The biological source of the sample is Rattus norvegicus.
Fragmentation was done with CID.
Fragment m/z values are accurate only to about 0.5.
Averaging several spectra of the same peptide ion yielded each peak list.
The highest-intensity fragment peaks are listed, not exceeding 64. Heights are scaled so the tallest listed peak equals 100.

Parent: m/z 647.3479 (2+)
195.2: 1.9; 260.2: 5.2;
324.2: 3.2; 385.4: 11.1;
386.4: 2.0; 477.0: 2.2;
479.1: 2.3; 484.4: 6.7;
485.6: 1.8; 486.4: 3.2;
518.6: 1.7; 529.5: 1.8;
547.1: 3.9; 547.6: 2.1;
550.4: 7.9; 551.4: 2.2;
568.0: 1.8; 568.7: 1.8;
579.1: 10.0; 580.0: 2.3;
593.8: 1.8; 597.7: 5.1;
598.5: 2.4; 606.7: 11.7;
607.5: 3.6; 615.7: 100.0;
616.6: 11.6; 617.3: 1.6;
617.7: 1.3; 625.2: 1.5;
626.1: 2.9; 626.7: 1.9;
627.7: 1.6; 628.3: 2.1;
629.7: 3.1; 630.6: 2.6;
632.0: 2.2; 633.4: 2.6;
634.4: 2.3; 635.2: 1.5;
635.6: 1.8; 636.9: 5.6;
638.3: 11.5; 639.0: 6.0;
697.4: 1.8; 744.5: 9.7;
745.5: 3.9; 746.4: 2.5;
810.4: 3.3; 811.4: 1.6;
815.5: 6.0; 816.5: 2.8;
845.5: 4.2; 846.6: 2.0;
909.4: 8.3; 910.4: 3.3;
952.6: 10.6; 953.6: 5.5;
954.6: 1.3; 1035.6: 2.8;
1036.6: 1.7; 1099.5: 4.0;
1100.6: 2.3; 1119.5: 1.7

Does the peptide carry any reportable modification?
Yes. To be listed: oxidation on M3.

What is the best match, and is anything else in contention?
  HGM[+15.9949]HAFIVPIR - confident

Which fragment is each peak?
* 638.3 = parent-H2O^2
* 385.4 = y3
* 952.6 = y8
* 579.1 = y10^2
* 744.5 = y6
* 909.4 = b8
* 484.4 = y4
* 815.5 = y7
* 953.6 = y8 13C
* 1099.5 = y9
* 745.5 = y6 13C
* 810.4 = b7
* 910.4 = b8 13C
* 324.2 = b3-H2O
* 816.5 = y7 13C
* 1100.6 = y9 13C
* 479.1 = b4
* 477.0 = y8^2
* 386.4 = y3 13C
* 811.4 = b7 13C